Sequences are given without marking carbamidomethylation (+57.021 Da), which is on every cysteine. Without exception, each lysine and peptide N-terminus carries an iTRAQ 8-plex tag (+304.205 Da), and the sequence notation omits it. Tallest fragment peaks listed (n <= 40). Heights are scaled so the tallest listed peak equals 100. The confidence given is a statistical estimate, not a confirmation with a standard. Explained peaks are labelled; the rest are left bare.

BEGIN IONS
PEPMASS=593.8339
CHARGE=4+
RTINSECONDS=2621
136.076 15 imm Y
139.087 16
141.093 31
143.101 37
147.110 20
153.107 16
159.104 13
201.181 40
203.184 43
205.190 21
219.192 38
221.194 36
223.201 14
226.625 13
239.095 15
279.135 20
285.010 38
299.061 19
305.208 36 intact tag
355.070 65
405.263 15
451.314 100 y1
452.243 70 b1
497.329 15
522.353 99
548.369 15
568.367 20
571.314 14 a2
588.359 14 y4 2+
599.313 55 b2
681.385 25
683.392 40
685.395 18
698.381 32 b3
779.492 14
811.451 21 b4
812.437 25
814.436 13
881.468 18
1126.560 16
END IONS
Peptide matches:
1. M(+15.99)FVLEQEEYKK | 99%
Modified residues: oxidation on M1; Calculated monoisotopic mass: 2371.3225 Da; Cleavages seen: 6 of 10; Residues the ladder does not order: E5-E7, E8-K10

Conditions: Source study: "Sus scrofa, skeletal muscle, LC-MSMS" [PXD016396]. This one is from Sus scrofa domesticus. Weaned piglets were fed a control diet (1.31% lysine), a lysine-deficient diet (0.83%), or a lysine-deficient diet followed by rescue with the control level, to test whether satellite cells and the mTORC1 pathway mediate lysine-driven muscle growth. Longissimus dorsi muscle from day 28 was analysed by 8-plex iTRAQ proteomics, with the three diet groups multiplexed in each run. Recorded for this sample: run type: fraction series; strain: Duroc x Landrace x Large White crossbred; material: longissimus dorsi skeletal muscle; multiplexed diets: control (1.31% lysine), lysine deficiency (0.83% lysine), lysine rescue, pooled reference; fraction: 12. Proteolysis was carried out with trypsin. The mass spectrometer used was Orbitrap Fusion, with HCD as the fragmentation method.